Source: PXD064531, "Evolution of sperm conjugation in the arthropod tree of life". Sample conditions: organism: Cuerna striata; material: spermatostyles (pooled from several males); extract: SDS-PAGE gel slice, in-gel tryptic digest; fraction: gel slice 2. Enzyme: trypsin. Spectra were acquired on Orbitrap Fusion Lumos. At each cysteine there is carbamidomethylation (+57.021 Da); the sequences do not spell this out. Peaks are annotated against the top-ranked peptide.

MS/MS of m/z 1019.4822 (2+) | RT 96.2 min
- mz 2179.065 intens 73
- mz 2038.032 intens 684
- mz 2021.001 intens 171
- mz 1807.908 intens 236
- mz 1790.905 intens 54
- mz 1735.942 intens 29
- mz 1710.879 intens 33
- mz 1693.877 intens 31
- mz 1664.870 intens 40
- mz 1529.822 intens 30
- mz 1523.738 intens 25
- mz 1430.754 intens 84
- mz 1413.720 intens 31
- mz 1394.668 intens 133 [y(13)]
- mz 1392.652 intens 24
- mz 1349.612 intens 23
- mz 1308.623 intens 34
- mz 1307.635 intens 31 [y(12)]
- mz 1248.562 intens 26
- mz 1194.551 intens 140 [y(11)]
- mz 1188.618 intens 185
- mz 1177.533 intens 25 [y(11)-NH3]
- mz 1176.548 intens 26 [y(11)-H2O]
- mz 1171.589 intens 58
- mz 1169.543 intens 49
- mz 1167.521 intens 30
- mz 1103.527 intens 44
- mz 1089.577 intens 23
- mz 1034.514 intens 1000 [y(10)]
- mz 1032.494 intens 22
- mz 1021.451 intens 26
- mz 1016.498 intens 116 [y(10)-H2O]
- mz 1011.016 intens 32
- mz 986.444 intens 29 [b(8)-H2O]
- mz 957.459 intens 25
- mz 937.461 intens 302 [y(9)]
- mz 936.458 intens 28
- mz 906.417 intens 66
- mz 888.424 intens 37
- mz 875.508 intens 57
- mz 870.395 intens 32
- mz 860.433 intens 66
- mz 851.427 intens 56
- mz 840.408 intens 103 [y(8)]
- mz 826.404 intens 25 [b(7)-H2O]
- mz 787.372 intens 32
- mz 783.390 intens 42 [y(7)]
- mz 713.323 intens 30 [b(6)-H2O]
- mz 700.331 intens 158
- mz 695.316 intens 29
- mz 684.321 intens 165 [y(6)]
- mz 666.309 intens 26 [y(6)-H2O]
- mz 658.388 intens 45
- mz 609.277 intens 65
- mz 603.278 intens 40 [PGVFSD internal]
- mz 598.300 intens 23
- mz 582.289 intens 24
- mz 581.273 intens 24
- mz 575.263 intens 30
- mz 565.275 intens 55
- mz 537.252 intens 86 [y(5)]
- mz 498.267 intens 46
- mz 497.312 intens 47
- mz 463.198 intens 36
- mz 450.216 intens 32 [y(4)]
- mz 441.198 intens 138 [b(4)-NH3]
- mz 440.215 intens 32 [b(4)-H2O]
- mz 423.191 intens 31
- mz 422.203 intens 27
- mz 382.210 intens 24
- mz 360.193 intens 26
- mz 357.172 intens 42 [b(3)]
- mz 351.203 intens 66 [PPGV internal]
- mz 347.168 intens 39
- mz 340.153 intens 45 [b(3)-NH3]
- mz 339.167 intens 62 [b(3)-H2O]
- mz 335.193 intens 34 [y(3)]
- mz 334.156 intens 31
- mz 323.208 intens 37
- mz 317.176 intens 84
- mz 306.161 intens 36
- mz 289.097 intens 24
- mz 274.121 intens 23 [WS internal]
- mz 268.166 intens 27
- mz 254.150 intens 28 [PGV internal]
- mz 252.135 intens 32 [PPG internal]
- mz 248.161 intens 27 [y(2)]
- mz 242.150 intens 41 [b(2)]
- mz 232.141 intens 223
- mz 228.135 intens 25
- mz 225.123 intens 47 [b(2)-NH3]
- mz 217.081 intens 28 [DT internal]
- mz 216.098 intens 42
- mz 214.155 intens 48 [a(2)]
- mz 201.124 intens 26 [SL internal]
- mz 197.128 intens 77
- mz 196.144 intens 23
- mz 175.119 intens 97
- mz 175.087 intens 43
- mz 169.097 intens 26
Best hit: QLDTWSLCPPGVFSDSTK
Confidence: 99%
Elemental formula: C90H136N22O30S | Monoisotopic mass: 2036.9513 Da | Precursor mass error: -0.7 ppm | Intensity explained: 43% | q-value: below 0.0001 | Observed mass: 2036.950 Da